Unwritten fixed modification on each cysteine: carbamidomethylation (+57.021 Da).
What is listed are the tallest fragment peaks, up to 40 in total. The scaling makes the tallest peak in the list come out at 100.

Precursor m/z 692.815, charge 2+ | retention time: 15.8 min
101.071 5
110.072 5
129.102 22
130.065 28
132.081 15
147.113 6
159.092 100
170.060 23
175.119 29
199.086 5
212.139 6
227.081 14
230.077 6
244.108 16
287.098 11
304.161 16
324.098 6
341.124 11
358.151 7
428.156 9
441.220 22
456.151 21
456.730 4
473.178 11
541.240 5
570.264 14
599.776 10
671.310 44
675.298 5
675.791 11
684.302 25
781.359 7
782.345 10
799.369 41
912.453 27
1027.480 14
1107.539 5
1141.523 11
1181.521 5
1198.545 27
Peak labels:
- 175.119: y1
- 304.161: y2
- 441.220: y3
- 570.264: y4
- 671.310: y5
- 799.369: y6
- 912.453: y7
- 456.730: y7^2
- 1027.480: y8
- 1141.523: y9
- 1198.545: y10
- 599.776: y10^2
- 244.108: b2
- 358.151: b3
- 473.178: b4
- 541.240: b9^2
- 781.359: y6-H2O
- 782.345: y6-NH3
- 1181.521: y10-NH3
- 341.124: b3-NH3
- 456.151: b4-NH3
- 684.302: parent-NH3^2
- 230.077: ND internal
- 287.098: GND internal
- 101.071: Q immonium
- 110.072: H immonium
- 159.092: W immonium
Rank 1: WGNDLQTEHER (confidence 99%)
Modified residues: none; Theoretical neutral mass: 1383.6167 Da; Share of listed intensity explained: 77%; Backbone bonds with an ion: 10 of 10; Protein: Asparagine--tRNA ligase (asnS, A3DBI2); Location: 331-341; Organism: Acetivibrio thermocellus; Observed mass: 1383.615 Da; Residues whose order the peaks leave open: none

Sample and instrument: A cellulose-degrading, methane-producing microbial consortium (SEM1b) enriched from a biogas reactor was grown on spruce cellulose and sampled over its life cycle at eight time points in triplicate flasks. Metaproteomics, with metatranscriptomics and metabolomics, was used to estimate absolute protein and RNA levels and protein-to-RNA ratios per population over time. The sample: organism: SEM1b microbial consortium (Ruminiclostridium thermocellum, Coprothermobacter proteolyticus, Methanothermobacter thermautotrophicus and others); material: cells from culture; medium: spruce cellulose medium; time: 23 h. Digestion of the proteins employed trypsin. The instrument was Q Exactive, and the fragmentation method was HCD.